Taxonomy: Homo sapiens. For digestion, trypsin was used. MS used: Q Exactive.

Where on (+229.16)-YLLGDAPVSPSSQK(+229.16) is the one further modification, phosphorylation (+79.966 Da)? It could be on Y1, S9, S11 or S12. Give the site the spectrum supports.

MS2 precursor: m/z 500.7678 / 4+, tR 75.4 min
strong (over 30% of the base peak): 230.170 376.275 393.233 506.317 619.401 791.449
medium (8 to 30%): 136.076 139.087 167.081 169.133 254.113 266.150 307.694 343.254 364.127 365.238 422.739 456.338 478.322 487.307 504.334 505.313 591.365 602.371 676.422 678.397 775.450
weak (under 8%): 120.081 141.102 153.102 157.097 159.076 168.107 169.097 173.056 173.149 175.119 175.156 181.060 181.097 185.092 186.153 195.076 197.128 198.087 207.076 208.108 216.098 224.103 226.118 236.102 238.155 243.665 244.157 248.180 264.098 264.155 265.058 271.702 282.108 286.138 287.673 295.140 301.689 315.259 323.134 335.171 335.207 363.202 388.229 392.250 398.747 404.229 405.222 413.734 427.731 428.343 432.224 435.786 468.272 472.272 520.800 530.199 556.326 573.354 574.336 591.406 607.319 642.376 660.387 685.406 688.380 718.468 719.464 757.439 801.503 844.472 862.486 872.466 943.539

The assignment to S9 agrees with y5++ at 388.229, y4+ at 678.397 and y5+ at 775.450, while the assignment to S11 does not. There is a fit between y3+ at 591.365, y4+ at 678.397 and y5+ at 775.450 and S9, and none between y3+ at 591.365, y4+ at 678.397 and y5+ at 775.450 and S12. Looking at b1+ at 393.233, b2+ at 506.317 and b5+ at 791.449, the match is with S9, not with Y1. The modification is on S9: (+229.16)-YLLGDAPVS(+79.97)PSSQK(+229.16).

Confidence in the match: 0.99
Assignments: Imm-Y 136.08 | int. AP-CO 141.10 | int. PS-CO 157.10 | int. PS-H2O 167.08 | int. AP 169.10 | int. PV-CO 169.13 | int. GD 173.06 | int. PS 185.09 | int. PV 197.13 | int. SQ-H2O 198.09 | int. SQ 216.10 | tag ion 230.17 | y2-NH3++ 244.16 | int. S(+79.97)P 265.06 | int. LGD 286.14 | y3-NH3++ 287.67 | int. PVS(+79.97) 364.13 | a1+ 365.24 | y1+ 376.28 | y5++ 388.23 | b1+ 393.23 | y6-H3PO4++ 422.74 | y7-H3PO4++ 472.27 | a2+ 478.32 | y2-NH3+ 487.31 | y2+ 504.33 | b2+ 506.32 | y8-H3PO4++ 520.80 | y3-H2O+ 573.35 | y3-NH3+ 574.34 | y3+ 591.37 | a3+ 591.41 | b3+ 619.40 | y4-H2O+ 660.39 | b4+ 676.42 | y4+ 678.40 | y5-H2O+ 757.44 | y5+ 775.45 | b5+ 791.45 | b6-H2O+ 844.47 | b6+ 862.49 | y7-H3PO4+ 943.54